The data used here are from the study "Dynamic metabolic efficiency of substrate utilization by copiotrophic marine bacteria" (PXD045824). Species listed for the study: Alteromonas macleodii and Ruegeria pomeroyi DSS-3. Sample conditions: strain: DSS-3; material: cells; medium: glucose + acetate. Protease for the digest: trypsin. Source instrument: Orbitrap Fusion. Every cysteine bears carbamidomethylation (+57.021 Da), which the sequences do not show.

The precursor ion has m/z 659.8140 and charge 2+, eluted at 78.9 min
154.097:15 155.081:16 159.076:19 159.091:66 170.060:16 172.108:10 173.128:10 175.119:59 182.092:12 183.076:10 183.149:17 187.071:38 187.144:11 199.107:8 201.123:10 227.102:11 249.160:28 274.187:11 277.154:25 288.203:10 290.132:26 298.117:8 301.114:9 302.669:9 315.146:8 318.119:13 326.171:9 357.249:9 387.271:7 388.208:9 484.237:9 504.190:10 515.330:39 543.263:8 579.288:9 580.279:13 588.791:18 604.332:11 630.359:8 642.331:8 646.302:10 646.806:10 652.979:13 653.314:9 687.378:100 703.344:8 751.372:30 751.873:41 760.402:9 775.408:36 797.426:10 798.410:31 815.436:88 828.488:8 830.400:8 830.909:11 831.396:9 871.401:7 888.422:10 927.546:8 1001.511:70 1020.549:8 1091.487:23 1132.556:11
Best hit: GEMWQGDQLVR
Assignment confidence: high, 99%
PTMs: none | Chemical formula: C56H87N17O18S | Share of listed intensity explained: 48% | Bond coverage: 9 of 10 | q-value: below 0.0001 | Neutral mass: 1317.613 Da | Residues the ladder does not order: G1-E2
Annotated peaks:
- a(2), 159.076
- imm(W), 159.091
- y(1), 175.119
- b(2), 187.071
- y(2), 274.187
- int(QGD), 301.114
- int(WQ), 315.146
- y(3), 387.271
- b(4), 504.190
- y(4), 515.330
- y(5), 630.359
- y(6), 687.378
- y(7)-H2O, 797.426
- y(7)-NH3, 798.410
- y(7), 815.436
- y(8), 1001.511
- y(9), 1132.556
Further peaks fit a co-eluting peptide: VTIADTATLGYNDVSHGSR, 3+, precursor 659.66. Ions: b(2) 201.123, y(5) 543.263, y(6) 642.331, y(8) 871.401, y(10) 1091.487